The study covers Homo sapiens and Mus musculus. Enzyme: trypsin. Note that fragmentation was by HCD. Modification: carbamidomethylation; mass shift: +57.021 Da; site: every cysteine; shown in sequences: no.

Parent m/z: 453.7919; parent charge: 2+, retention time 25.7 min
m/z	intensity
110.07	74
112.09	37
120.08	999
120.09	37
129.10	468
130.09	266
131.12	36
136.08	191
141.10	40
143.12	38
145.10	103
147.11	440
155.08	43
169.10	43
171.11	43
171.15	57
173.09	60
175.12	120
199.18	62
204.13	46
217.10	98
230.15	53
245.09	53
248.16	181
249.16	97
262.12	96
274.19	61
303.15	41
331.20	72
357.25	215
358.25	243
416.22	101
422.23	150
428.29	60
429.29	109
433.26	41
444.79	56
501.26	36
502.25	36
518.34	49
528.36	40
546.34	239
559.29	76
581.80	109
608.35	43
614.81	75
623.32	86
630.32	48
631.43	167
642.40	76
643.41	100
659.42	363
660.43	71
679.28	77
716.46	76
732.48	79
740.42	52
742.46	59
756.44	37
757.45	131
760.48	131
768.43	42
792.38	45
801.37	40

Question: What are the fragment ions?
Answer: [(147.11, "y1+"), (248.16, "y2+"), (433.26, "b3+"), (546.34, "b4+"), (659.42, "b5+"), (760.48, "b6+"), (129.10, "y1-H2O+"), (130.09, "y1-NH3+"), (230.15, "y2-H2O+"), (303.15, "b2-NH3+"), (642.40, "b5-NH3+"), (742.46, "b6-H2O+"), (518.34, "a4+"), (631.43, "a5+"), (732.48, "a6+"), (444.79, "parent-H2O++"), (112.09, "immonium R-NH3"), (136.08, "immonium Y")]

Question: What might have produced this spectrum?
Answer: YRILITK (probable, 90%)